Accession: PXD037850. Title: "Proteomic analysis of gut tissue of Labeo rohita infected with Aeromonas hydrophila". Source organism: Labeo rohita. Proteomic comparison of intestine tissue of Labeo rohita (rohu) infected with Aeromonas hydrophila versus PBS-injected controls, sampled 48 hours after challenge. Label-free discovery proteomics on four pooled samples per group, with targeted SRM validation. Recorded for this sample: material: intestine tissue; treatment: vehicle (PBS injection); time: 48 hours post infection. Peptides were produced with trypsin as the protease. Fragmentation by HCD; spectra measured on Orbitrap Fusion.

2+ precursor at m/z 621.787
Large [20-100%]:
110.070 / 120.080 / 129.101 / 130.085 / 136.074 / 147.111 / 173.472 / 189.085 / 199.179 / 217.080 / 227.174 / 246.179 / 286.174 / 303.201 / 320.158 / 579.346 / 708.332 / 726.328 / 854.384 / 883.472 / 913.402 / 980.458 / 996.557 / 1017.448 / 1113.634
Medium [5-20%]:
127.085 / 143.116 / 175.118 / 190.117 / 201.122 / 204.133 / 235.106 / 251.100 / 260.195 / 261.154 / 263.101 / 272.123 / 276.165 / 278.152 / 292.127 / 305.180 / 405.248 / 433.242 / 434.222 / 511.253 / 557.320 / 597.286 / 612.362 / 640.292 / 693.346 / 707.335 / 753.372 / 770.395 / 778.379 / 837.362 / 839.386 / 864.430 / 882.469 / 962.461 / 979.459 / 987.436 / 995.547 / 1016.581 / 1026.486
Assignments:
* 147.111 = y1
* 261.154 = y2
* 511.253 = y4
* 640.292 = y5
* 753.372 = y6
* 913.402 = y7
* 1026.486 = y8
* 217.080 = b2
* 129.101 = y1-H2O
* 130.085 = y1-NH3
* 189.085 = a2
* 136.074 = immonium Y
Best match: SELC(cam)LESYNK
Est. probability: 99%
Monoisotopic mass: 1241.5598 Da | Bonds covered: 7 of 9 | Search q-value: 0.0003 | Neutral mass: 1241.559 Da | Order taken from the database: S1-E2, S7-Y8
Another precursor seems to contribute: LIYQEYETGK/2 at m/z 622.32, with y2 204.133, b2 227.174, y3 305.180, y4 434.222, y5 597.286, y6 726.328, y7 854.384, y8 1017.448